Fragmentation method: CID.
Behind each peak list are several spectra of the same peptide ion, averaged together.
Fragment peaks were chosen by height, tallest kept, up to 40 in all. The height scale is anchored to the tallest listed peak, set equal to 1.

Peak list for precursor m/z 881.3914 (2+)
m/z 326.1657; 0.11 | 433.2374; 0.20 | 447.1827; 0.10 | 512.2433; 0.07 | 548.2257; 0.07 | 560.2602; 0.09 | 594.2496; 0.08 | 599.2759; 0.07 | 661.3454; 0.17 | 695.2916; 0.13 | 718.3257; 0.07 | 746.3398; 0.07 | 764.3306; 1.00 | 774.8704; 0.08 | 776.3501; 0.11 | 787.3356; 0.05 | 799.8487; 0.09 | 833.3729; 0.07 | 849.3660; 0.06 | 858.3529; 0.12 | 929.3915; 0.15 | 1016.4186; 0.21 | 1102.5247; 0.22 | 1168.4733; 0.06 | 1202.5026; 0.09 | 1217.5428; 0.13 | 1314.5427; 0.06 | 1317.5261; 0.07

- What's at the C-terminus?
  R, that is, arginine.

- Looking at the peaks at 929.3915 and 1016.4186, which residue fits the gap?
  That is a gap of 87.0271, so it matches serine (S) (residue mass 87.0320).

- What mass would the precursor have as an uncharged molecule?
  Neutral mass = 2 × (m/z − 1.00728) = 1760.768 Da.

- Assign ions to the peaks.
  548.23,y4
695.29,y5 +F
858.35,y6 +Y
929.39,y7 +A
1016.42,y8 +S
1202.50,y9 +W
1317.53,y10 +D
764.33,y12^2+ +PL
799.85,y13^2+ +A
560.26,b5
746.34,b6 +W
833.37,b7 +S
326.17,internal-PLD
512.24,internal-PLDW
599.28,internal-PLDWS

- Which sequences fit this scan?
  YAPLDWSAYFDEER [99%]

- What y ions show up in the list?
  y4, y5, y6, y7, y8, y9, y10, y12 and y13.

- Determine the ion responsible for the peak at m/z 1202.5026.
  The peak at m/z 1202.5026 is y9: the last 9 residues (WSAYFDEER), charge 1+.

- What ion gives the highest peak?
  m/z 764.3306 represents y12^2+, namely the last 12 residues (PLDWSAYFDEER), charge 2+.

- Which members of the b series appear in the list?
  b5, b6 and b7.